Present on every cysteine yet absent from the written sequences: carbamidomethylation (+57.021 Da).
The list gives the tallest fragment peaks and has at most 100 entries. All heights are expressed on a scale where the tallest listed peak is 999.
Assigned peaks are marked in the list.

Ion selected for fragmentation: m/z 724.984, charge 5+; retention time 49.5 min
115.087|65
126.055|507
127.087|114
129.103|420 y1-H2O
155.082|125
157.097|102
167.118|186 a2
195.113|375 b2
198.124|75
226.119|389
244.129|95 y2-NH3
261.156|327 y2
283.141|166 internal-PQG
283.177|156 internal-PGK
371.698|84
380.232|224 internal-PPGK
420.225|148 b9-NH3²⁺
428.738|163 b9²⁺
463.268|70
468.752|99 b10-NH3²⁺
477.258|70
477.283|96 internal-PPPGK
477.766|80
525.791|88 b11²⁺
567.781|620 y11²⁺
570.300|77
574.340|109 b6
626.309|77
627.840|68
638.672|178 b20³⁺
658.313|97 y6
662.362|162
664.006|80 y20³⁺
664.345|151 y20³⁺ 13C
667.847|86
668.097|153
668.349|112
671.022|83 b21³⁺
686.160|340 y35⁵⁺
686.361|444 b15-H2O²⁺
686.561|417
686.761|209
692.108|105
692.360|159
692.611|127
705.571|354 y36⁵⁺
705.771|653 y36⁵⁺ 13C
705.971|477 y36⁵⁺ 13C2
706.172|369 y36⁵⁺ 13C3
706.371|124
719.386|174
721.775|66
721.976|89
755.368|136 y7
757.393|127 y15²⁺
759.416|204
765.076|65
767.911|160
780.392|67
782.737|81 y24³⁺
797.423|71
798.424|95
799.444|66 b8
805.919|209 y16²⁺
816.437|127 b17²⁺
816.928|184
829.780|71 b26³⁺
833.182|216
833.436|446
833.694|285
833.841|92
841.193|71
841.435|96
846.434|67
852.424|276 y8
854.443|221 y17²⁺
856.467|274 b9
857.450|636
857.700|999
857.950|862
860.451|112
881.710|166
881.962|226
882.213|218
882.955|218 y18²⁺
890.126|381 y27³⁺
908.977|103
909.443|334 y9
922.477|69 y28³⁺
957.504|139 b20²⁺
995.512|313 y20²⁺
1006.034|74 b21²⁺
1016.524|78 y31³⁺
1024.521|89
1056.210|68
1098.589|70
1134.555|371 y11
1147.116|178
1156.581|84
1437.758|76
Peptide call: PPPPGKPQGPPPQGGNKPQGPPPPGKPQGPPPQGDNK
Confidence in the match: secure, 99%
Other possibilities: none found
PTMs: none
Calculated mass: 3619.8648 Da
Backbone bonds with an ion: 19 of 36
Measured neutral mass: 3619.884 Da
Residues whose order the peaks leave open: P3-K6, P7-Q8, P12-Q13, G14-K17, P18-Q19, P23-K26, P27-Q28, P32-D35, N36-K37

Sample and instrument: The material is from Homo sapiens. Sample conditions: material: stimulated saliva; extract: LysC and trypsin digest; method: nano-LC C18 reversed phase, Q Exactive HF, top12 DDA HCD. Fragmentation | HCD.